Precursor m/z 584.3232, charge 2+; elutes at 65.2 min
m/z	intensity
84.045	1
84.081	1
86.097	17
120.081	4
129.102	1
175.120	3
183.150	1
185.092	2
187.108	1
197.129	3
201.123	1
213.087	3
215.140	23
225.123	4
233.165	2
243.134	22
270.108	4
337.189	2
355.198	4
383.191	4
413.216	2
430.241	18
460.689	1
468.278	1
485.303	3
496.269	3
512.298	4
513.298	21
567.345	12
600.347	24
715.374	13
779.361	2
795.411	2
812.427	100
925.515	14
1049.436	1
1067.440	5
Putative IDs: {"EILPDGLPSAR": "high"}
Modified residues: none; Theoretical neutral mass: 1166.6295 Da; Precursor error: +2.0 ppm; Backbone bonds with an ion: 6 of 10; Measured neutral mass: 1166.632 Da
Peaks accounted for: 812.427: y8; 600.347: y6; 215.140: a2; 243.134: b2; 430.241: y4; 86.097: L/I immonium; 925.515: y9; 715.374: y7; 355.198: internal GLPS; 270.108: internal PDG; 383.191: internal LPDG; 225.123: b2-H2O; 213.087: internal PD; 175.120: y1; 413.216: y4-NH3; 185.092: internal PS; 84.045: E-H2O immonium

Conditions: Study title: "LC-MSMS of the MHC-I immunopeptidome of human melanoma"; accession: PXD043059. Sample species: Homo sapiens. Experimental condition: extract: MHC class I immunoprecipitated peptides. The spectra come from peptides that were not subjected to protease digestion. The mass spectrometer was orbitrap.